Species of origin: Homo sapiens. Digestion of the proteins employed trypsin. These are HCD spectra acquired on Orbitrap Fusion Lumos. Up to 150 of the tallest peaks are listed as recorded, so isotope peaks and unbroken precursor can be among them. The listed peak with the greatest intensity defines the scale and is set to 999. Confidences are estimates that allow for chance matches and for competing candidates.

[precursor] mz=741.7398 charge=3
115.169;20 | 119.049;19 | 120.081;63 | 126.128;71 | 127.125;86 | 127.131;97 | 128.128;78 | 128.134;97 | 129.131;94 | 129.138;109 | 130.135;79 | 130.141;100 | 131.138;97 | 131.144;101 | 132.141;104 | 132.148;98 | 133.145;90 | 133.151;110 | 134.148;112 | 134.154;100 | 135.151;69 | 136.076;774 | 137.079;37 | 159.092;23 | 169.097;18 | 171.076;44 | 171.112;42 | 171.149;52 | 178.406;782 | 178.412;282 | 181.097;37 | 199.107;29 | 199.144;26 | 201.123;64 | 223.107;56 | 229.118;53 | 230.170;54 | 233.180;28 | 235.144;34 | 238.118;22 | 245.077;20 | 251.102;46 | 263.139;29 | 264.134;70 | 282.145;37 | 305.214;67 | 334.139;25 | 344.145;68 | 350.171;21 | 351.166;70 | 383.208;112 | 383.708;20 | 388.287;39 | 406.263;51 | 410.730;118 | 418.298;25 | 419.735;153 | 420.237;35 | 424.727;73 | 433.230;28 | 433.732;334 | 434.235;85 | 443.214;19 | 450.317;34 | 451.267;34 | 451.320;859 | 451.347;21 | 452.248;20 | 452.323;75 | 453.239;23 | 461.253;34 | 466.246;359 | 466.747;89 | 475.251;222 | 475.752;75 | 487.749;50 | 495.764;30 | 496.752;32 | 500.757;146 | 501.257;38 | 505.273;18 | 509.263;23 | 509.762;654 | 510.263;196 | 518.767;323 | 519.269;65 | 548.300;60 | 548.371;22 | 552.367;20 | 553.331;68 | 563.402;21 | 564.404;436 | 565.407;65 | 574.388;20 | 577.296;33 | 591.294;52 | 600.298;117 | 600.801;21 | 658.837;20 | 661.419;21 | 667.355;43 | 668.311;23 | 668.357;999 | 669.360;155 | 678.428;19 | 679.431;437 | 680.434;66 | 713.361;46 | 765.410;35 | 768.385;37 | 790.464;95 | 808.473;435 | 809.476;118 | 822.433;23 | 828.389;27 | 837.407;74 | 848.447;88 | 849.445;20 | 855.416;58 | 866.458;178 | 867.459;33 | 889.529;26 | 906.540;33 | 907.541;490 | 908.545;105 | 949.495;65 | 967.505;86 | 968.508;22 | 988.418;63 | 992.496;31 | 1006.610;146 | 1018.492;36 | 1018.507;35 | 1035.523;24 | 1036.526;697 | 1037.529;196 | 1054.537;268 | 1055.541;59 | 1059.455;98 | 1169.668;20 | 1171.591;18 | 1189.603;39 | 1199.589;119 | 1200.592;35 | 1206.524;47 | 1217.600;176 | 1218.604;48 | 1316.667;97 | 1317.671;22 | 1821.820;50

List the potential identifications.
{"[TMTpro]-TFDPTTSYVVEDLK[TMTpro]": 0.99}

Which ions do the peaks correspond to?
668.36 = b3 | 451.32 = y1 | 136.08 = immonium Y | 1036.53 = b7-18 | 907.54 = y5 | 679.43 = y3 | 564.40 = y2 | 808.47 = y4 | 1054.54 = b7 | 1037.53 = b7-18 iso1 | 866.46 = b5 | 1217.60 = b8 | 669.36 = b3 iso1 | 1006.61 = y6 | 1199.59 = b8-18 | 809.48 = y4 iso1 | 134.15 = reporter | 133.15 = reporter | 129.14 = reporter | 908.55 = y5 iso1 | 132.14 = reporter | 131.14 = reporter | 134.15 = reporter | 130.14 = reporter | 132.15 = reporter | 127.13 = reporter | 128.13 = reporter | 131.14 = reporter | 1316.67 = b9 | 790.46 = y4-18 | 129.13 = reporter | 133.15 = reporter | 848.45 = b5-18 | 967.51 = b6 | 127.13 = reporter | 130.14 = reporter | 128.13 = reporter | 452.32 = y1 iso1 | 126.13 = reporter | 135.15 = reporter | 553.33 = b2 | 344.15 = int. VED | 305.21 = tag ion | 680.43 = y3 iso1 | 565.41 = y2 iso1 | 949.50 = b6-18 | 201.12 = int. VE-28 | 120.08 = immonium F | 1055.54 = b7 iso1 | 223.11 = int. SY-28 | 229.12 = int. VE | 171.15 = int. VV-28 | 406.26 = b1 | 1218.60 = b8 iso1 | 251.10 = int. SY | 171.11 = int. PT-28 | 1189.60 = a8 | 137.08 = immonium Y iso1 | 181.10 = int. PT-18 | 765.41 = b4 | 1200.59 = b8-18 iso1 | 235.14 = int. YV-28 | 867.46 = b5 iso1 | 199.11 = int. PT | 263.14 = int. YV | 889.53 = y5-18 | 199.14 = int. VV | 1317.67 = b9 iso1 | 968.51 = b6 iso1 | 661.42 = y3-18 | 350.17 = int. SYV | 849.45 = b5-18 iso1 | 245.08 = int. ED | 1169.67 = y7 | 443.21 = int. VVED

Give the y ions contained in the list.
y1, y2, y3, y4, y5, y6 and y7.

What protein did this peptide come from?
Receptor-type tyrosine-protein phosphatase S (PTPRS, Q13332), residues 572 to 585.

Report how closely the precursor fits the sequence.
Theoretical m/z = 741.7395, thus error = +0.4 ppm.

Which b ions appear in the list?
b1, b2, b3, b4, b5, b6, b7, b8 and b9.